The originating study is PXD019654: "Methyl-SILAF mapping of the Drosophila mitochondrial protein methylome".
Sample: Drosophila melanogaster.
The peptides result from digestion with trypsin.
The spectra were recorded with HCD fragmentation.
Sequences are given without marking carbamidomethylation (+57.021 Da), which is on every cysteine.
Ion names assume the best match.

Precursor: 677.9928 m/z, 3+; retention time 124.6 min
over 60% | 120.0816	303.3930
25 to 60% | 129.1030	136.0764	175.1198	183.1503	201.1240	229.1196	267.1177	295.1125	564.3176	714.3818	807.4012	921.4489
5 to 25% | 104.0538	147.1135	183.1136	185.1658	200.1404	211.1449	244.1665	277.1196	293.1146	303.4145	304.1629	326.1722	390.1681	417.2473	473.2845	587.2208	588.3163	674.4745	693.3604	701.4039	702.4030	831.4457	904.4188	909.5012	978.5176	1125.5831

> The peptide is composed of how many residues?
16 amino acid residues.

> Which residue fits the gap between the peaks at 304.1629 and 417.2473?
A residue mass of 113.0841, that of leucine or isoleucine (L/I), matches the observed gap of 113.0844.

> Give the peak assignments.
175.12 (y1+), 304.16 (y2+), 417.25 (y3+), 564.32 (y4+), 693.36 (y5+), 807.40 (y6+), 921.45 (y7+), 295.11 (b2+), 587.22 (b4+), 904.42 (y7-NH3+), 267.12 (a2+), 183.11 (int. LS-H2O), 183.15 (int. PL-CO), 201.12 (int. LS), 211.14 (int. PL), 277.12 (int. EF), 293.11 (int. YE), 390.17 (int. YEP), 104.05 (imm. M), 120.08 (imm. F), 136.08 (imm. Y)

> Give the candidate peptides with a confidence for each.
MYYEPLSNINNEFIER (confidence 0.99)

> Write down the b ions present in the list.
b2 and b4.

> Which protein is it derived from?
Probable cytochrome P450 12d1 distal, mitochondrial (Cyp12d1-d, Q7KR10), residues 167 to 182 (not unique: other genes encoding it, 1).

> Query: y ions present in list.
y1, y2, y3, y4, y5, y6 and y7.

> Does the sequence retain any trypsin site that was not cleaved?
None were missed.